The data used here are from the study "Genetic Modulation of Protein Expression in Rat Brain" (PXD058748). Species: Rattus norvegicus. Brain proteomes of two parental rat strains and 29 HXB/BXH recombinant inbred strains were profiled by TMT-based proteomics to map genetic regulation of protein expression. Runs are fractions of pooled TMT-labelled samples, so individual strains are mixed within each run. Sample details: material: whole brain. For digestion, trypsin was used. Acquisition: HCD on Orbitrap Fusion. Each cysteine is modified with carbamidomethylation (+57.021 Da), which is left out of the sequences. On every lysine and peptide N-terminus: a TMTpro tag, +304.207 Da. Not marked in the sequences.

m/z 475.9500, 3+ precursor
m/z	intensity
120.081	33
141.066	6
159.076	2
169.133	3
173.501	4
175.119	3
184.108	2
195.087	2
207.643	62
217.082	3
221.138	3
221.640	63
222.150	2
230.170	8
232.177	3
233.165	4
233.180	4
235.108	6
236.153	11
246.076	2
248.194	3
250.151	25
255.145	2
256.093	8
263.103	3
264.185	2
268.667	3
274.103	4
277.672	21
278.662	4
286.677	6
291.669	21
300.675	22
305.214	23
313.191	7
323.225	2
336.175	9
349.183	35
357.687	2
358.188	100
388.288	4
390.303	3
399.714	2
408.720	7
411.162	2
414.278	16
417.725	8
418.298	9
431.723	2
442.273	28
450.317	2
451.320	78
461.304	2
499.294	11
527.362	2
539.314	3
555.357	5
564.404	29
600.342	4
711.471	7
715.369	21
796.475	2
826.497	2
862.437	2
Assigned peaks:
| m/z | ion |
|---|---|
| 451.320 | y1 |
| 564.404 | y2 |
| 711.471 | y3 |
| 826.497 | y4 |
| 442.273 | b1 |
| 221.640 | b1^2 |
| 499.294 | b2 |
| 250.151 | b2^2 |
| 600.342 | b3 |
| 300.675 | b3^2 |
| 715.369 | b4 |
| 358.188 | b4^2 |
| 862.437 | b5 |
| 431.723 | b5^2 |
| 291.669 | b3-H2O^2 |
| 349.183 | b4-H2O^2 |
| 414.278 | a1 |
| 141.066 | internal GT-H2O |
| 159.076 | internal GT |
| 217.082 | internal TD |
| 235.108 | internal DF-CO |
| 256.093 | internal GTD-H2O |
| 263.103 | internal DF |
| 274.103 | internal GTD |
| 120.081 | imm(F) |
| 305.214 | whole tag |
Ranked matches: {"HGTDFLK": "confident, 98%"}
Precursor error: +0.6 ppm | Backbone bonds with an ion: 6 of 6 | Observed mass: 1424.828 Da | Stretches of unproven order: none